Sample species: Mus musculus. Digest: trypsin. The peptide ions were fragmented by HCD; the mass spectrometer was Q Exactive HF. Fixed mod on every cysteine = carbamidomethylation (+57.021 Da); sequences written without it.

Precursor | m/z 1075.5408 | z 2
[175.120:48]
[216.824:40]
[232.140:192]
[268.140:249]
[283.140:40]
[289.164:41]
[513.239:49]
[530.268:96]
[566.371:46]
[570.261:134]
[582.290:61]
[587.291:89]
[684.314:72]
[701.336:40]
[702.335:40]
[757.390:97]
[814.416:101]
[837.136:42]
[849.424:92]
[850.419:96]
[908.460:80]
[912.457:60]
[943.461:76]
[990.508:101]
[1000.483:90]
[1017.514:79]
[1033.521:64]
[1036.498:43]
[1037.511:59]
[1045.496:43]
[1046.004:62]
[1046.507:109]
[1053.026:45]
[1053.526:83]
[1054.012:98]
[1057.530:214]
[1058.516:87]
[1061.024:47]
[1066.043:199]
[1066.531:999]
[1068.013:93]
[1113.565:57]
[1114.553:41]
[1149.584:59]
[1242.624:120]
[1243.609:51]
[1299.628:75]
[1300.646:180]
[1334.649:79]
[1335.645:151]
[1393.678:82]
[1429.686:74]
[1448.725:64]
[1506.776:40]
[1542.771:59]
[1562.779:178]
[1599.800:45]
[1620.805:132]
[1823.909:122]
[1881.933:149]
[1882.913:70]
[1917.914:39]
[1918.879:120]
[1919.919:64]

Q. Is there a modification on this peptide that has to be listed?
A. Yes. Modification list: acetylation on the N-terminus.

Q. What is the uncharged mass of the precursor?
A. 2149.067 Da. Working: subtract the proton mass 1.00728 from the m/z, then multiply by 2.

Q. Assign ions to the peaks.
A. y1 175.120; y2 232.140; y5 530.268; y7 757.390; y9 943.461; y11 1242.624; y17 1823.909; y17++ 912.457; y18++ 990.508; b8 908.460; b12 1393.678; b13 1506.776; b14 1620.805; y5-NH3 513.239; parent-H2O++ 1066.531; internal PGQ 283.140; internal PGQGLE 582.290

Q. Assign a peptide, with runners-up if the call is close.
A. (+42.01)-QRPGQGLEWIGEINPSNGR [85%]

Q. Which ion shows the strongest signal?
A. The identity of the m/z 1066.531 peak is parent-H2O++: the whole peptide after loss of water.

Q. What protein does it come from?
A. IgG1 heavy chain VDJ region (Ighv1-62, X5J5R3), residues 31 to 49 (shared; other genes: 1).

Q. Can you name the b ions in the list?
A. b8, b12, b13 and b14.